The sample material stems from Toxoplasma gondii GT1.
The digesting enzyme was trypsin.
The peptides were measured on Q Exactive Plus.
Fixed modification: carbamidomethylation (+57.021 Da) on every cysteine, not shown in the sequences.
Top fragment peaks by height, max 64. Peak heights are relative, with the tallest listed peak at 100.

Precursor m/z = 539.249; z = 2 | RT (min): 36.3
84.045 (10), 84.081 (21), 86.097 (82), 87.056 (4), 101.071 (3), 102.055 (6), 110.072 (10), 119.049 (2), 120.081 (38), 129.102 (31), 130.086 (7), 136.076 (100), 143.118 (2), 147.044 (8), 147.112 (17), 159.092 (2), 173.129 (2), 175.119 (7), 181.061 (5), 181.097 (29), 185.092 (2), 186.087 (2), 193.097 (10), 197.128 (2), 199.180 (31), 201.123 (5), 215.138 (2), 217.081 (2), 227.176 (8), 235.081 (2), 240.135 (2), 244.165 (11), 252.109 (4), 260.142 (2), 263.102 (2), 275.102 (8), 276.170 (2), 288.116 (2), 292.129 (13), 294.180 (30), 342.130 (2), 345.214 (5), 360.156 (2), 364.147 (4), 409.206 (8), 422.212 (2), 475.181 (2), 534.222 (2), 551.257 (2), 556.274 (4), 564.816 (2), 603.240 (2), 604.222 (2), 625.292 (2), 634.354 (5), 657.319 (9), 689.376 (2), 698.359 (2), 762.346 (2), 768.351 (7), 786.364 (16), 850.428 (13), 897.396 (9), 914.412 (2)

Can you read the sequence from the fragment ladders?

Neutral mass 1076.483 Da (precursor m/z 539.249, 2+).

Here is the y series, read from the C-terminus and starting from water plus a proton (19.018):
y1 147.112: +128.094 = K
y2 294.180: +147.068 = F
y3 409.206: +115.026 = D
y4 556.274: +147.068 = F
y5 657.319: +101.045 = T
y6 786.364: +129.045 = E
y7 914.412: +128.048 = Q
The gap from the last y ion to the whole peptide (MH+) is 163.08, which corresponds to Y

Match: YQETFDFK, calculated mass 1076.481 Da.

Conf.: almost certain, 99%
Annotated peaks:
mz,ion
147.11,y1
294.18,y2
409.21,y3
556.27,y4
657.32,y5
786.36,y6
914.41,y7
292.13,b2
129.10,y1-H2O
130.09,y1-NH3
276.17,y2-H2O
768.35,y6-H2O
897.40,y7-NH3
275.10,b2-NH3
263.10,internal-FD
364.15,internal-TFD
84.05,E-H2O immonium
84.08,K-NH3 immonium
101.07,Q immonium
102.06,E immonium
120.08,F immonium
136.08,Y immonium